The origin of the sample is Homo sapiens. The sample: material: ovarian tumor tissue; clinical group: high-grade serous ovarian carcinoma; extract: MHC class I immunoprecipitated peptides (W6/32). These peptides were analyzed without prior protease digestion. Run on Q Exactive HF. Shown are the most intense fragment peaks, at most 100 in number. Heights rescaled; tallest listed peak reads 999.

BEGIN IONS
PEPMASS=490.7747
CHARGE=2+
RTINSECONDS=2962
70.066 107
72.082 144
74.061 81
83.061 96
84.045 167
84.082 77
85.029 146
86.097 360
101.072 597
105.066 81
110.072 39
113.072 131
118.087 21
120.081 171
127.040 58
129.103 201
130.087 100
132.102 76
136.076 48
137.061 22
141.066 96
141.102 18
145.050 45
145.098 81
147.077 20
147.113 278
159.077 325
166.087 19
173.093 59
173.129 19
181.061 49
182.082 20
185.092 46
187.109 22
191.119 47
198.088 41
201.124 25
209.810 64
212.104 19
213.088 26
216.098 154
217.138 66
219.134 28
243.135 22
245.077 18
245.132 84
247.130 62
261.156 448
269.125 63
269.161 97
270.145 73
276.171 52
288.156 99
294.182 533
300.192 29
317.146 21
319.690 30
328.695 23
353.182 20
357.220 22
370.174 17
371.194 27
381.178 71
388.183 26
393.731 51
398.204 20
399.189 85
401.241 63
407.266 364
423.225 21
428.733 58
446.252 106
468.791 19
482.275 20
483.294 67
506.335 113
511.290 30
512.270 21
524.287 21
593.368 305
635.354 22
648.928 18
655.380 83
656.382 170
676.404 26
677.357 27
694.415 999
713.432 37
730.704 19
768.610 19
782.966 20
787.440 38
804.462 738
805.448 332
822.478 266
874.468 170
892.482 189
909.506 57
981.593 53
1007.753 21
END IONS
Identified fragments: 147.113 -> y1; 294.182 -> y2; 407.266 -> y3; 506.335 -> y4; 593.368 -> y5; 694.415 -> y6; 822.478 -> y7; 909.506 -> y8; 159.077 -> b2; 388.183 -> b4; 129.103 -> y1-18; 130.087 -> y1-17; 276.171 -> y2-18; 676.404 -> y6-18; 804.462 -> y7-18; 805.448 -> y7-17; 892.482 -> y8-17; 446.252 -> y8-18^2+; 141.066 -> b2-18; 269.125 -> b3-18; 370.174 -> b4-18; 187.109 -> int SV; 198.088 -> int SQ-18; 216.098 -> int SQ; 270.145 -> int TSV-18; 288.156 -> int TSV; 300.192 -> int SVI; 317.146 -> int SQT; 401.241 -> int TSVI; 72.082 -> immonium V; 74.061 -> immonium T; 84.045 -> immonium Q-17; 84.082 -> immonium K-17; 86.097 -> immonium L/I; 101.072 -> immonium Q; 120.081 -> immonium F
Top candidate: ASQTSVIFK
Probability: 99%
Mods: none; Backbone bonds with an ion: 8 of 8; Source protein: Zinc finger protein basonuclin-1 (BNC1, Q01954); Location: 814-822; Stretches of unproven order: none